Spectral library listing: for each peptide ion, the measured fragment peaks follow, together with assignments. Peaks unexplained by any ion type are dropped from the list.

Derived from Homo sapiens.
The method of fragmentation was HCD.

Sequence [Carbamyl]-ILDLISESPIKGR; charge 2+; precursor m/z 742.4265
129.102 77 a1
157.097 82 b1
175.119 5 y1
183.149 5 int. PI-CO
201.124 14 int. IS
211.144 12 int. PI
229.118 6 int. LD
232.140 13 y2
270.181 25 b2
342.202 43 int. LDL
385.208 77 b3
470.298 5 a4
498.290 22 b4
570.370 17 y5
657.408 31 y6
786.444 13 y7
873.479 100 y8
986.564 52 y9
1214.672 27 y11
Conf.: 99%

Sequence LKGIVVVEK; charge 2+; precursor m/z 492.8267
129.102 100 y1-H2O
130.086 4 y1-NH3
147.113 8 y1
171.113 1 int. GI
199.144 2 int. VV
225.160 3 b2-NH3
242.186 8 b2
258.145 6 y2-H2O
270.182 9 int. GIV
276.155 6 y2
369.250 13 int. GIVV
375.223 10 y3
427.770 8 y8-NH3++
436.284 29 y8++
474.297 7 y4
573.363 10 y5
610.429 2 b6
686.449 2 y6
709.497 2 b7
725.454 3 y7-H2O
743.466 86 y7
871.564 9 y8
Conf.: 99%

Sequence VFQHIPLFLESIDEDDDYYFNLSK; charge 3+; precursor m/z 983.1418
120.081 26 F immonium
129.102 13 y1-H2O
136.076 26 Y immonium
147.113 15 y1
173.129 20 int. SI-CO
201.124 10 int. SI
215.139 13 int. LE-CO
217.082 11 int. ES
233.165 10 int. LF-CO
234.145 35 y2
243.134 29 int. LE
245.077 10 int. DE
261.159 11 int. LF
262.119 10 int. FN
347.230 10 y3
358.212 17 int. PLF
461.272 37 y4
484.268 17 a4
512.262 42 b4
548.324 11 b9++
597.351 27 a5
608.341 38 y5
625.345 100 b5
771.404 23 y6
835.480 20 b7
934.468 15 y7
1095.639 14 b9
1293.704 11 b11-H2O
1523.617 19 y12
Conf.: 99%

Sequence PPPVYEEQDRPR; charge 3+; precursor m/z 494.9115
136.075 5 Y immonium
169.133 22 int. PV-CO
175.118 15 y1
195.111 4 b2
197.128 12 int. PV
214.638 4 y3++
272.169 12 y2
400.702 5 y6++
428.270 36 y3
430.213 6 y10+++
462.562 53 y11+++
546.754 40 y8++
596.286 21 y9++
635.812 4 y10-H2O++
644.814 100 y10++
684.828 5 y11-NH3++
693.343 36 y11++
Conf.: 99%